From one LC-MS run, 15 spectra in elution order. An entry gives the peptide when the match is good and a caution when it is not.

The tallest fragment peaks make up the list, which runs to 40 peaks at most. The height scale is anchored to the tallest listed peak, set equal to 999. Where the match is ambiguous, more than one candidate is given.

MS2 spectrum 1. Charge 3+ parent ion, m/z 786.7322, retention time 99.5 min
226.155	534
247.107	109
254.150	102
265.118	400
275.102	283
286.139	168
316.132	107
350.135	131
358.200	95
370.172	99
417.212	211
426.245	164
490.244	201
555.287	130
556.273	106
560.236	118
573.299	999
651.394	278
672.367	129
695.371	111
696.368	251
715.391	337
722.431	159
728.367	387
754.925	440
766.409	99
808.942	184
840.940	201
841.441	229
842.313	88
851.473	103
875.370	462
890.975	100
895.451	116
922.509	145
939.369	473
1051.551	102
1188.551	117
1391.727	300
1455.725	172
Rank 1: EYGIDVPKPGSVEAEAPKPM[Oxidation]AR at M+1 (60%); alternatively another sequence or form (40%)
Annotated peaks: a2 = 265.118, b2-H2O = 275.102, internal GID = 286.139, internal PM[Oxidation]A = 316.132, b3 = 350.135, y6++ = 358.200, y4-CH4SO = 426.245, y4 = 490.244, b5-H2O = 560.236, y6-CH4SO = 651.394, y14-CH4SO++ = 696.368, y6 = 715.391, y7-CH4SO = 722.431, y14++ = 728.367, y16-CH4SO++ = 808.942, y16++ = 840.940, y16++ 13C = 841.441, y8-CH4SO = 851.473, y9-CH4SO = 922.509, y10-CH4SO = 1051.551, y14-CH4SO = 1391.727, y14 = 1455.725

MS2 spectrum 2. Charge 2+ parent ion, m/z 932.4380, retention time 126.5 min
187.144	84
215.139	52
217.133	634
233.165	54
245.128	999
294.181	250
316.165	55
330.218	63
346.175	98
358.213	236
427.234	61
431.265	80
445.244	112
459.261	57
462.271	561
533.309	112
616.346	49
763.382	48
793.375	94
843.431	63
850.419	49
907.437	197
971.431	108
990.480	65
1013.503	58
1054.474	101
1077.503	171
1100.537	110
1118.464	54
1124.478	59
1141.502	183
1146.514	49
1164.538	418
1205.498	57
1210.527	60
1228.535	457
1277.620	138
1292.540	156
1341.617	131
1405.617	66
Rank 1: LTPFISSM[Oxidation]GSM[Dioxidation]MAPAFK (50%); alternatively LTPFISSM[Oxidation]GSMM[Dioxidation]APAFK (35%); alternatively another sequence or form (15%)
Annotated peaks under the best match: a2 = 187.144, b2 = 215.139, y2 = 294.181, internal PAF = 316.165, internal TPF = 346.175, internal PFI = 358.213, a4 = 431.265, y4-NH3 = 445.244, b4 = 459.261, y4 = 462.271, y5 = 533.309, y9 = 971.431, y10-CH4SO = 1054.474, y10 = 1118.464, y11-CH4SO = 1141.502, y11 = 1205.498, y12-CH4SO = 1228.535, y12 = 1292.540, y13-CH4SO = 1341.617, y13 = 1405.617

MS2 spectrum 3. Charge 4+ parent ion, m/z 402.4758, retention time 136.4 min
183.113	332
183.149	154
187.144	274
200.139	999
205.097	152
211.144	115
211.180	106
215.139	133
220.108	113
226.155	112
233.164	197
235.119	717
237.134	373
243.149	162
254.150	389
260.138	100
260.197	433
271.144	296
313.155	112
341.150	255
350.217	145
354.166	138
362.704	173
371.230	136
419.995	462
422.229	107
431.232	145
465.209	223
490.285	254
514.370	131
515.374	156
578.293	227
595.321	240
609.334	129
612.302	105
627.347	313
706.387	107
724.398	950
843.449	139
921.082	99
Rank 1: NLFGTLVHPHTELK at M+1 (90%)
Chemical formula: C74H116N20O20
Calculated mass: 1604.8675 Da
Order not fixed by the main ion series: N1-V7, T11-E12, L13-K14
Annotated peaks: internal TL-CO = 187.144, a2 = 200.139, internal FG = 205.097, internal TL = 215.139, internal HP = 235.119, y4-NH3++ = 237.134, y2 = 260.197, internal LVH = 350.217, y6++ = 362.704, y3-H2O = 371.230, y7-H2O++ = 422.229, y7++ = 431.232, internal PHTE = 465.209, y4 = 490.285, internal PHTEL = 578.293, y5 = 627.347, y6-H2O = 706.387, y6 = 724.398, y7-H2O = 843.449

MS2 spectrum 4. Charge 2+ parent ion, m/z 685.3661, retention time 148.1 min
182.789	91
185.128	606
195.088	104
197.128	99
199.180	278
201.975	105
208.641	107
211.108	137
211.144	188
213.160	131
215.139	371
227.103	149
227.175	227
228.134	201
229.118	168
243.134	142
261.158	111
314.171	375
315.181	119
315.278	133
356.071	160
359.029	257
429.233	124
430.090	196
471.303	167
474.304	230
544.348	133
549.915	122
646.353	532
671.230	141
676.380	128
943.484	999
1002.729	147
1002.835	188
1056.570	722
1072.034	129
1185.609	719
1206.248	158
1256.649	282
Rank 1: LAEID[Dehydrated]SLGDLVSR (55%); alternatively LAEIDS[Dehydrated]LGDLVSR (30%)
Annotated peaks under the best match: b2 = 185.128, internal ID[Dehydrated] = 211.108, internal LV = 213.160, internal EI-CO = 215.139, internal DL = 229.118, internal EI = 243.134, b3 = 314.171, y4 = 474.304, y6 = 646.353, y9 = 943.484, y10 = 1056.570, y11 = 1185.609, y12 = 1256.649

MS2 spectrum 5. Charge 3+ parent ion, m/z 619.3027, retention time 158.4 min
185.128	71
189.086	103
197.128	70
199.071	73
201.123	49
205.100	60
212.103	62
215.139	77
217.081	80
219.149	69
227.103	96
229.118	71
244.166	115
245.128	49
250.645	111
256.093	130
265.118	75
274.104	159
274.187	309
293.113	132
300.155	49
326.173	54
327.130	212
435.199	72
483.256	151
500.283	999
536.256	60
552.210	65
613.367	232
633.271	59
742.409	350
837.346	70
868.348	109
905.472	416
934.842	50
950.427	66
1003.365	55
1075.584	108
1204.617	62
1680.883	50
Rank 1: DTGMFVEGIYEIPEVR at M+1 (99%)
Chemical formula: C83H127N19O27S
Calculated mass: 1853.8870 Da
Order not fixed by the main ion series: D1-T2, M4-F5, P13-E14, V15-R16
Annotated peaks: a2 = 189.086, b2-H2O = 199.071, internal VE-CO = 201.123, b2 = 217.081, internal PE = 227.103, internal VE = 229.118, y4++ = 250.645, b3-H2O = 256.093, internal YE-CO = 265.118, b3 = 274.104, y2 = 274.187, internal YE = 293.113, internal EGI = 300.155, internal PEV = 326.173, y4-NH3 = 483.256, y4 = 500.283, b5 = 552.210, y5 = 613.367, b6-H2O = 633.271, y6 = 742.409, b8 = 837.346, y7 = 905.472, b9 = 950.427, y9 = 1075.584, y10 = 1204.617

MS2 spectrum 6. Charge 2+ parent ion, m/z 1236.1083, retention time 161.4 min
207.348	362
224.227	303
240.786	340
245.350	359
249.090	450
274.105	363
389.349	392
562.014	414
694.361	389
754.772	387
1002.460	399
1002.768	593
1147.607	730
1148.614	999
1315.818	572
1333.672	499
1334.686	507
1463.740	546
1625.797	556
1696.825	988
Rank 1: M[Oxidation]TNWLIAYQGEPGAYSEIAALR at M+1 (30%); alternatively M[Oxidation]TNWLIAYQ[Deamidated]GEPGAYSEIAALR (20%); alternatively MTNW[Oxidation]LIAYQGEPGAYSEIAALR at M+1 (5%); alternatively another sequence or form (45%)
Annotated peaks under the best match: b2 = 249.090, y11 = 1147.607, y11 13C = 1148.614, y13 = 1333.672, y13 13C = 1334.686

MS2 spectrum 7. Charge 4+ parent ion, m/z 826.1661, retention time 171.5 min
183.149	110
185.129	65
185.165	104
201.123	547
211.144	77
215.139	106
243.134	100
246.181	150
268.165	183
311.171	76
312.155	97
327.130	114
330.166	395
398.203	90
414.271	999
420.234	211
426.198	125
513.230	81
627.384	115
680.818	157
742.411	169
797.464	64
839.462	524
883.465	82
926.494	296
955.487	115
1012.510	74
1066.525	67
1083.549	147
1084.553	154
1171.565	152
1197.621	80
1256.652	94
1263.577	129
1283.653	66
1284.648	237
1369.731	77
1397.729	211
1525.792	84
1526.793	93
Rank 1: SLELAEGADRELLQSIFDNNGTSPDNVPAVK at M+2 (80%); alternatively SLELAEGADRELLQSIFDNN[Deamidated]GTSPDNVPAVK at M+1 (10%)
Annotated peaks under the best match: internal LA = 185.129, b2 = 201.123, internal LE-CO = 215.139, internal LE = 243.134, y2 = 246.181, internal VPA = 268.165, internal NVP = 311.171, b3-H2O = 312.155, internal PDN = 327.130, b3 = 330.166, y4 = 414.271, y8++ = 420.234, internal PDNV = 426.198, y6 = 627.384, y7 = 742.411, y8 = 839.462, y9 = 926.494, b11 = 1171.565, a12 = 1256.652, b12 = 1284.648, a13 = 1369.731, b13 = 1397.729, b14 = 1525.792, b14 13C = 1526.793

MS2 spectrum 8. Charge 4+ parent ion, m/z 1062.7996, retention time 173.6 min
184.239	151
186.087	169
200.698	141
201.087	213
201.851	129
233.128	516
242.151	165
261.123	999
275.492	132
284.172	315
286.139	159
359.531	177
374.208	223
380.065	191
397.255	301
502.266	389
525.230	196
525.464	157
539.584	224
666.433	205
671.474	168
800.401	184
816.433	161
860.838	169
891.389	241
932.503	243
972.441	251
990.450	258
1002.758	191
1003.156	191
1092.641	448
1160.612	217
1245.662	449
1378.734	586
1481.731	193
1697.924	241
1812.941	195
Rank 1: EALGDGYGQVPYIQPGLGLANLAHDAYEKNPSIEGLVLHK at M+1 (85%); alternatively another sequence or form (15%)
Chemical formula: C192H296N50O59
Calculated mass: 4246.1699 Da
Order not fixed by the main ion series: E1-A2, L3-Q9, P11-Q14, P15-H24, A26-N30, P31-E34, G35-V37, H39-K40
Annotated peaks: b2 = 201.087, internal ALG = 242.151, y2 = 284.172, internal LGD = 286.139, internal PYI = 374.208, y3 = 397.255, internal PYIQ = 502.266, b6-H2O = 525.230, y6 = 666.433, b9 = 891.389, b10-H2O = 972.441, b10 = 990.450, y10 = 1092.641, y26++ = 1378.734, y15 = 1697.924, y16 = 1812.941

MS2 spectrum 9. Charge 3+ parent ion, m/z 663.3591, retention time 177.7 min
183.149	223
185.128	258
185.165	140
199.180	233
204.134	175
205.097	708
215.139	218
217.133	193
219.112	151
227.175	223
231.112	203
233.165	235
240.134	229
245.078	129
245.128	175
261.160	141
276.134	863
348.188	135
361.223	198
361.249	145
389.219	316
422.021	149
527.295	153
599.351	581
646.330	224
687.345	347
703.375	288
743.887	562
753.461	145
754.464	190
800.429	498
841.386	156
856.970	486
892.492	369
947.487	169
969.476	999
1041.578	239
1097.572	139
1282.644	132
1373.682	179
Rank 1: GFALLLFEKPFAGINGSGK and a sodium ion in place of a proton (+21.982 Da), position not fixed by the fragments (90%)
Annotated peaks: internal AL = 185.128, internal LL-CO = 199.180, y2 = 204.134, b2 = 205.097, internal PF-CO = 217.133, internal FA = 219.112, internal LL = 227.175, internal LF-CO = 233.165, internal PF = 245.128, internal LF = 261.160, b3 = 276.134, y4 = 348.188, a4 = 361.223, b4 = 389.219, y13++ = 687.345, y8 = 703.375, y14++ = 743.887, y15++ = 800.429, y16++ = 856.970, y17++ = 892.492, y10 = 947.487, b9 = 1041.578, y13 = 1373.682

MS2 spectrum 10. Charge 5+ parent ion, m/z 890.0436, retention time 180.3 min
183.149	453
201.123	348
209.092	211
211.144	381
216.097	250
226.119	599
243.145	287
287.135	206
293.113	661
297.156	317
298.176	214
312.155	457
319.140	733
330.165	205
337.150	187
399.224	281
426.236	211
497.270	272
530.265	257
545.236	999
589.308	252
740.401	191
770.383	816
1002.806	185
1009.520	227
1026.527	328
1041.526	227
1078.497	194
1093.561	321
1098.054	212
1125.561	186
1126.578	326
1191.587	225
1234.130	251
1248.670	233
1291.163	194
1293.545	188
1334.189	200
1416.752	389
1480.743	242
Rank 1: LGVEMPISQAVYEMLYENKPAPQAILELM[Oxidation]ERDPKPEHY at M+1 (50%); alternatively another sequence or form (50%)
Annotated peaks: internal SQA = 287.135, internal APQ = 297.156, internal PIS = 298.176, y2 = 319.140, b4 = 399.224, internal PISQ = 426.236, internal PISQA = 497.270, b5 = 530.265, y4 = 545.236, internal PKPEH = 589.308, b7 = 740.401, y6 = 770.383, b10 = 1026.527, y19-CH4SO++ = 1093.561, y19++ = 1125.561

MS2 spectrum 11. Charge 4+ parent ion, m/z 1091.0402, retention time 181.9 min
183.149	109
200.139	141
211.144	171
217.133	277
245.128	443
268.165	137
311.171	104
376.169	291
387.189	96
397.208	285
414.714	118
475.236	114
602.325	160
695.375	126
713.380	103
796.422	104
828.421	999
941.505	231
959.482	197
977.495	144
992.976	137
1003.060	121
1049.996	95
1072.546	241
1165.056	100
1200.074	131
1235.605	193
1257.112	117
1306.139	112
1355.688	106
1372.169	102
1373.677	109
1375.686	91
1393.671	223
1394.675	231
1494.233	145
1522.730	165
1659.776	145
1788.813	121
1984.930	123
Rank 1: QVTIGDVTYPLGEPFMVLATQNPVEHEGTYMLPEAQLDR at M+2 (90%)
Chemical formula: C194H300N48O62S2
Calculated mass: 4358.1239 Da
Order not fixed by the main ion series: Q1-V7, T8-Y9, P10-E13, P14-M16, V17-L18, A19-Q21, P23-V24, G28-T29, P33-E34, A35-R39
Annotated peaks: internal PL-CO = 183.149, a2 = 200.139, internal PL = 211.144, internal PF-CO = 217.133, internal PF = 245.128, internal PLG = 268.165, b3-H2O = 311.171, internal PFM = 376.169, internal TIGD = 387.189, internal PLGE = 397.208, y7++ = 414.714, internal PFMV = 475.236, y5 = 602.325, b7-H2O = 695.375, b7 = 713.380, b8-H2O = 796.422, y7 = 828.421, y8 = 941.505, b9-H2O = 959.482, b9 = 977.495, y17++ = 992.976, y18++ = 1049.996, y9 = 1072.546, y21++ = 1200.074, y10 = 1235.605, y23++ = 1306.139, b13-H2O = 1355.688, b13 = 1373.677, y12 = 1393.671, y12 13C = 1394.675, y13 = 1522.730, y14 = 1659.776, y15 = 1788.813, y17 = 1984.930

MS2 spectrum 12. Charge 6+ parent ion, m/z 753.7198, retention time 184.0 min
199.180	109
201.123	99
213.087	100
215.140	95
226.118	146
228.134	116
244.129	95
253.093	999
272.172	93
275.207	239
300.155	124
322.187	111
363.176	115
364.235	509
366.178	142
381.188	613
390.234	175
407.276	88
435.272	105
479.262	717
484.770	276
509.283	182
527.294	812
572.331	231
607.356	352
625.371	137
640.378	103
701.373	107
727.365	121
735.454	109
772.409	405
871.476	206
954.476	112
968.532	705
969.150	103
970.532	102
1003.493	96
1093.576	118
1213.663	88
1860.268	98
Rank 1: AVETPDDKTLVLHFNKPMAENIVLDHFNDLMPVAEHLFR at M+1 (55%); alternatively another sequence or form (45%)
Annotated peaks: b3 = 300.155, y2 = 322.187, internal LDH = 366.178, y3 = 435.272, y8++ = 484.770, y4 = 572.331, y5 = 701.373, y6 = 772.409, y7 = 871.476, y8 = 968.532

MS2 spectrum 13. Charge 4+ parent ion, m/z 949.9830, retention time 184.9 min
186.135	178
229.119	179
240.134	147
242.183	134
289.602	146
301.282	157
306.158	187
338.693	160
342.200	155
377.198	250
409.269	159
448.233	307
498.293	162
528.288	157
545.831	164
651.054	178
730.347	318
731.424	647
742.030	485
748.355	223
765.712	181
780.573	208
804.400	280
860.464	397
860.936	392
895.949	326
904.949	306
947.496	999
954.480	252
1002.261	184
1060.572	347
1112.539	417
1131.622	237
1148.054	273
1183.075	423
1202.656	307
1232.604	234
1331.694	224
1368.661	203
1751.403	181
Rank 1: AKDEDAGTLHHYVGLLSVGGSDAAVEAALSEGLLAAMR at M+2 (90%)
Chemical formula: C163H264N46O56S
Calculated mass: 3793.8945 Da
Order not fixed by the main ion series: A1-L15, S17-A24, G32-L34, M37-R38
Annotated peaks: internal VE = 229.119, y2 = 306.158, y3 = 377.198, y4 = 448.233, y7 = 731.424, b15++ = 804.400, y8 = 860.464, b16++ = 860.936, b17-NH3++ = 895.949, y9 = 947.496, y10 = 1060.572, y11 = 1131.622, b24++ = 1183.075, y12 = 1202.656, b25++ = 1232.604, y13 = 1331.694

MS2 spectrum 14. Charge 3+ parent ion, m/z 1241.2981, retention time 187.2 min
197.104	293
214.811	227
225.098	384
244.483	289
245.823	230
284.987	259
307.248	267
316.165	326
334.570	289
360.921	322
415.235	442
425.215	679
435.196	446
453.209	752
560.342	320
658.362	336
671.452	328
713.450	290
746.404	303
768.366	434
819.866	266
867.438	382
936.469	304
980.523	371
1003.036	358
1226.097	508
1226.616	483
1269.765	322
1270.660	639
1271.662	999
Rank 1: VESHPFAVLIGEFDHYGHTSLLPEGQIGEGITAAK at M+2 (60%); alternatively another sequence or form (40%)
Annotated peaks: internal PFA = 316.165, internal PFAV = 415.235, b8-H2O++ = 425.215, b4-H2O = 435.196, b4 = 453.209, y6 = 560.342, y8 = 746.404, b7 = 768.366, b8 = 867.438, b9 = 980.523, y13 = 1270.660, y13 13C = 1271.662

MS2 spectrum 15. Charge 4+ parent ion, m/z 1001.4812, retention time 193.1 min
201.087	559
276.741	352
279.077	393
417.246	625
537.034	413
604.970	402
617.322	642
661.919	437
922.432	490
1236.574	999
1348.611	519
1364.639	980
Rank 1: EAYFQAVSNSSWAHEGYLVAAEILQDDEFLAELER at M+2 (60%); alternatively another sequence or form (40%)
Annotated peaks: b2 = 201.087, y3 = 417.246, y5 = 617.322, y10 = 1236.574, y11 = 1364.639

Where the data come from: organism=Chlorobaculum tepidum TLS. Conditions of this sample: material: whole cell lysate; time: 40 hours post incubation. The sample was digested using trypsin. Fragmentation was done with HCD.